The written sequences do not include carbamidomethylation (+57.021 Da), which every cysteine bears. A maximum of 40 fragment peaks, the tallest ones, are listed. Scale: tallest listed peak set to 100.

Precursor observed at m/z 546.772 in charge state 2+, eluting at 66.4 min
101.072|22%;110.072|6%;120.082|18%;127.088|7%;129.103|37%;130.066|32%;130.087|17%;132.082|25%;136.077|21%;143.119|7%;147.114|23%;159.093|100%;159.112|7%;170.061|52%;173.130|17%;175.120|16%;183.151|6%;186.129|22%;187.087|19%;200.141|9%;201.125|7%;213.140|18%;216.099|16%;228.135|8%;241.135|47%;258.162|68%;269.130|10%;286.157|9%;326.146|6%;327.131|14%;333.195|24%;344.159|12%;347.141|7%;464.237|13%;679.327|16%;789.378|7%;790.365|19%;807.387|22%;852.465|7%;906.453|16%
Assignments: 101.072 = immonium Q, 129.103 = y_1-H2O+, 130.087 = y_1-NH3+, 147.114 = y_1+, 159.093 = immonium W, 200.141 = internal VQ-CO, 216.099 = internal QS, 228.135 = internal VQ, 258.162 = a_2+, 286.157 = b_2+, 326.146 = internal QSQ-H2O, 333.195 = y_2+, 344.159 = internal QSQ, 347.141 = internal SQM, 464.237 = y_3+, 679.327 = y_5+, 789.378 = y_6-H2O+, 790.365 = y_6-NH3+, 807.387 = y_6+, 906.453 = y_7+
Assignment: WVQSQMWK (99%)
PTMs: none
Molecular formula: C51H73N13O12S
Calculated mass: 1091.5222 Da
Matched intensity: 56%
Backbone bonds with an ion: 6 of 7
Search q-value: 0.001
From protein: malate dehydrogenase (oxaloacetate-decarboxylating) (MAE1, Q5A4M2)
Residues: 603-610
Species: Candida albicans
Measured neutral mass: 1091.529 Da
Order taken from the database: S4-Q5

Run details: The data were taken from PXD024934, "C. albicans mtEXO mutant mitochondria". Sample origin: Candida albicans. Sample details: material: isolated mitochondria; extract: FASP trypsin digest. The digesting enzyme was trypsin. Spectra were recorded on LTQ Orbitrap Elite using HCD fragmentation.